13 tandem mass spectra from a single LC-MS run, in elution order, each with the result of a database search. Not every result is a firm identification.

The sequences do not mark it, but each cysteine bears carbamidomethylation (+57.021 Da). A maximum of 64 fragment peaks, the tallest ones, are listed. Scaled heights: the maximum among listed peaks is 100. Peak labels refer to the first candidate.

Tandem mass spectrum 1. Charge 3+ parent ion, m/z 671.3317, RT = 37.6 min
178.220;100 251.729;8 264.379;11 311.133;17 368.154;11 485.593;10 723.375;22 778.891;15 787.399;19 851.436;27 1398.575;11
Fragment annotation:
723.375,y12^2+
787.399,y13^2+ +Q
851.436,y15^2+ +GA
311.133,b3 +[-17.0265]-QAQ
368.154,b4 +G
778.891,y13-NH3^2+
Hits:
* [-17.0265]-QAQGAQSTSDEK[+114.0429]RPVGQK - low
* [-17.0265]-QAQGAQSTSDEKRPVGQK[+114.0429] - very low

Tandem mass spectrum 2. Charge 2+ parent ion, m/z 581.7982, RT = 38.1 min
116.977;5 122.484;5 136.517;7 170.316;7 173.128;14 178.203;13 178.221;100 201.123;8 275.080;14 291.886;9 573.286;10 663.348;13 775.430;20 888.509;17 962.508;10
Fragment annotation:
775.430,y6
888.509,y7 +I
275.080,b2 +NC
573.286,parent-NH3^2+
Hits:
* NCIGK[+114.0429]ELSK - moderate
* NCIGKELSK[+114.0429] - very low

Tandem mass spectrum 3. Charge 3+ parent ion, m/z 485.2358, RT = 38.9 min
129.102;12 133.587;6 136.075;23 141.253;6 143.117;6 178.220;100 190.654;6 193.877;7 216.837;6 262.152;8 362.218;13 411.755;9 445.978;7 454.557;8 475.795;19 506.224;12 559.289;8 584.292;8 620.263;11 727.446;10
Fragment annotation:
262.152,y2 +SR
506.224,y4 +DE
620.263,y5 +N
136.075,imm(Y)
Hits:
* VK[+114.0429]VETYNDESR - high
Mods: a diglycine remnant of ubiquitin on K2; Chemical formula: C60H96N18O24; Error: +0.7 ppm; Intensity explained: 19%; Cleavages seen: 3 of 10; Order taken from the database: V1-Y6, D8-E9, S10-R11

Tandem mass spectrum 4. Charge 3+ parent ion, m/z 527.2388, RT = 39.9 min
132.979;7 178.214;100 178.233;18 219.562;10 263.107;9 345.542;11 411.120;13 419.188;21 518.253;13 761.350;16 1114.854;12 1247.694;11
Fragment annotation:
419.188,y3 +EDR
518.253,y4 +V
761.350,y6 +NE
Hits:
* SAK[+114.0429]GMTENEVEDR - high
Mods: a diglycine remnant of ubiquitin on K3; Chemical formula: C61H102N20O27S; Error: +0.1 ppm; Intensity explained: 21%; Cleavages seen: 3 of 12; Order taken from the database: S1-E7, N8-E9, E11-R13

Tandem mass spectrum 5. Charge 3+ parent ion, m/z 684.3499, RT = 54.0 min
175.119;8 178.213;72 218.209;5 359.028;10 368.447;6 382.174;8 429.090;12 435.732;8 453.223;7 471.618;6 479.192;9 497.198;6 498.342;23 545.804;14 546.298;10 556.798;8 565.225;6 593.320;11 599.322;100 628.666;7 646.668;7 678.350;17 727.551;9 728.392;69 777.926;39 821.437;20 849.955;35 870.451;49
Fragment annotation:
175.119,y1 +R
498.342,y4 +LPL
870.451,y7 +PCD
435.732,y7^2+
556.798,y8^2+ +K[+114.0429]
728.392,y11^2+ +SKQ
777.926,y12^2+ +V
821.437,y13^2+ +S
849.955,y14^2+ +G
599.322,y15^3+ +P
497.198,b6
479.192,b6-H2O
678.350,parent-H2O^3+
Hits:
* [-17.0265]-QGSPGSVSKQK[+114.0429]PCDLPLR - low
* [-17.0265]-QGSPGSVSK[+114.0429]QKPCDLPLR - very low

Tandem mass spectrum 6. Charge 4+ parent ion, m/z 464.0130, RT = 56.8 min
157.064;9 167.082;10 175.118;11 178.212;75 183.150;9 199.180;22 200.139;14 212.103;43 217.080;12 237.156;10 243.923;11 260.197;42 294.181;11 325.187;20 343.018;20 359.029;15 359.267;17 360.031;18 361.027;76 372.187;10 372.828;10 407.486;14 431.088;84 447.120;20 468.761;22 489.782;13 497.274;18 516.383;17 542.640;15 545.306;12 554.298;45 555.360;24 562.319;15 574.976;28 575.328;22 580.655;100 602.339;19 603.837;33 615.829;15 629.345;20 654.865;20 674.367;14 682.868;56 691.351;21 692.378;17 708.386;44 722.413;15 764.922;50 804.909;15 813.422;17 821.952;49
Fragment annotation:
260.197,y2 +LK
359.267,y3 +V
722.413,y6 +FSE
615.829,y9^2+ +HEK[+114.0429]
708.386,y11^2+ +GK
764.922,y12^2+ +L
821.952,y13^2+ +N
580.655,y14^3+ +P
325.187,b3 +LPN
674.367,b11-H2O^2+
183.150,a2
Hits:
* LPNLGKHEK[+114.0429]FSEVLK - moderate
* LPNLGK[+114.0429]HEKFSEVLK - very low

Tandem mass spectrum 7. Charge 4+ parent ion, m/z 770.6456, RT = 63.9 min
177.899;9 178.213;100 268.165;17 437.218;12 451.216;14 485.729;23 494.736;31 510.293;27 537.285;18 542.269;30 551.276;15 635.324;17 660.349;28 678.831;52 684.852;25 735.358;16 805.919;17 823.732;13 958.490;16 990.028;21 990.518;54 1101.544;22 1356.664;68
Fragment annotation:
1356.664,y11
678.831,y11^2+
990.028,y17^2+
660.349,y17^3+
437.218,b4
451.216,b8^2+
494.736,b9^2+ +S
1101.544,b10 +I
551.276,b10^2+
635.324,b12^2+ +PA
684.852,b13^2+ +V
805.919,b15^2+ +LE
485.729,b9-H2O^2+
542.269,b10-H2O^2+
268.165,internal PAV
510.293,internal PAVLE
Hits:
* HALDAHQQSIPAVLEIPSK[+114.0429]EHPYDAAK - moderate
* HALDAHQQSIPAVLEIPSKEHPYDAAK[+114.0429] - very low

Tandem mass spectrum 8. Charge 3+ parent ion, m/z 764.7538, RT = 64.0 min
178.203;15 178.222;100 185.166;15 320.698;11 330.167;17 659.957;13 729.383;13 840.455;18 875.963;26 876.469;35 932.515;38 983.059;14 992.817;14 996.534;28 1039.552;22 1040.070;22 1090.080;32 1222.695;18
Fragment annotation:
729.383,y6
996.534,y9 +PGL
840.455,y14^2+
875.963,y15^2+ +A
932.515,y16^2+ +L
1039.552,y18^2+ +DV
1090.080,y19^2+ +T
330.167,b3 +ITD
876.469,y15^2+ isotope
Hits:
* ITDVLAK[+114.0429]SEPKPGLPEDLQK - moderate
* ITDVLAKSEPK[+114.0429]PGLPEDLQK - very low

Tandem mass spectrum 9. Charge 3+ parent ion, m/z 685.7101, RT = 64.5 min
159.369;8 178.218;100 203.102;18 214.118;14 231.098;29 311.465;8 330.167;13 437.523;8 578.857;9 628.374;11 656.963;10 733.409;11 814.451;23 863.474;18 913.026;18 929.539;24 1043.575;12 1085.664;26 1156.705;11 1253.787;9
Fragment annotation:
733.409,y5
929.539,y7 +PV
1043.575,y8 +N
863.474,y13^2+
913.026,y14^2+ +V
231.098,b2 +TE
330.167,b3 +V
203.102,a2
Hits:
* TEVVK[+114.0429]NNLNPVWRPFK - high
Mods: a diglycine remnant of ubiquitin on K5; Chemical formula: C94H147N27O25; Error: +1.1 ppm; Intensity explained: 38%; Cleavages seen: 5 of 15; Order taken from the database: T1-E2, V4-L8, P10-V11, W12-K16

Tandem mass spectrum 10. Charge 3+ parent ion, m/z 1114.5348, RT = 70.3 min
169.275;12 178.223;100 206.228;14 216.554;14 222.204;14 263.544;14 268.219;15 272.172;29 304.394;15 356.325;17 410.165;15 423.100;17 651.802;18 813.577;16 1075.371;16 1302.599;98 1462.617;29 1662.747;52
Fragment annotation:
272.172,y2 +PR
1302.599,y11
651.802,y11^2+
1462.617,y12 +C
1662.747,y14 +SL
Hits:
* QNQLK[+114.0429]DQQQQQVVSLCPDDTECLTVPR - low

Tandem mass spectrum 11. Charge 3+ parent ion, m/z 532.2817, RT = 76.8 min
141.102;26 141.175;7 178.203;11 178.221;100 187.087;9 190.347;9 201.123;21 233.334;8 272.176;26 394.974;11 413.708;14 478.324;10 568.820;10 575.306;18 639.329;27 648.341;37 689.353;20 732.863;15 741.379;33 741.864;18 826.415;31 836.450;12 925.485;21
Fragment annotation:
689.353,y5
826.415,y6 +H
413.708,y6^2+
925.485,y7 +V
648.341,y10^2+ +EQL
741.379,y11^2+ +W
575.306,y9-NH3^2+
639.329,y10-H2O^2+
732.863,y11-NH3^2+
272.176,a2
Hits:
* LWEQLVHFHVMR - high
Mods: none; Chemical formula: C75H111N21O16S; Error: -0.4 ppm; Intensity explained: 49%; Cleavages seen: 5 of 11; Order taken from the database: E3-L5, F8-R12

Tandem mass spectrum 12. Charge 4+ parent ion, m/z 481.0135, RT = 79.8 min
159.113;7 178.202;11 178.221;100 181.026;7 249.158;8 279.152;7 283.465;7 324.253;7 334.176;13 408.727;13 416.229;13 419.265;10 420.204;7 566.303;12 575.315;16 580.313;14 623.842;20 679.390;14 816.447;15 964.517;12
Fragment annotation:
679.390,y4
816.447,y5 +H
408.727,y5^2+
575.315,y8^2+ +SVF
623.842,y9^2+ +P
416.229,y9^3+
334.176,b3 +LYG
566.303,y8-H2O^2+
249.158,a2
Hits:
* LYGLLDPSVFHVK[+114.0429]YR - high
Mods: a diglycine remnant of ubiquitin on K13; Chemical formula: C91H137N23O23; Error: -0.5 ppm; Intensity explained: 40%; Cleavages seen: 5 of 14; Order taken from the database: L1-G3, L4-D6, S8-F10, V12-R15

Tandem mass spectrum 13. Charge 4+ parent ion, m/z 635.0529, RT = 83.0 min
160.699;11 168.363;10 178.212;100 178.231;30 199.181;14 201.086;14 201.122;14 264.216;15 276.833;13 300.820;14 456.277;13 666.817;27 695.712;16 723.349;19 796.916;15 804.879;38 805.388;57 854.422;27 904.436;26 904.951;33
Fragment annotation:
666.817,y9^2+
723.349,y10^2+ +L
804.879,y11^2+ +Y
854.422,y12^2+ +V
904.951,y13^2+ +T
201.086,b2 +AE
805.388,y11^2+ isotope
Hits:
* AEWDQVTVYLFCDDHK[+114.0429]LQR - high
Mods: a diglycine remnant of ubiquitin on K16; Chemical formula: C112H165N31O35S; Error: +0.8 ppm; Intensity explained: 42%; Cleavages seen: 6 of 18; Order taken from the database: A1-E2, W3-V6, F11-R19

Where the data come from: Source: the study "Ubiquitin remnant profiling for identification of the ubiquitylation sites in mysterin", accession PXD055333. The sample comes from Homo sapiens. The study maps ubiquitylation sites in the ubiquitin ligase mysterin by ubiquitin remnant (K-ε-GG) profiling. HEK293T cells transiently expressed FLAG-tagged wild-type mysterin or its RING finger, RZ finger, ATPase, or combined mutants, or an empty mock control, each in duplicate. Conditions of this sample: strain: HEK293T; material: cells; extract: K-ε-GG ubiquitin remnant peptide enrichment. Proteins were digested with trypsin. MS instrument: Orbitrap Fusion Lumos | fragmentation: HCD.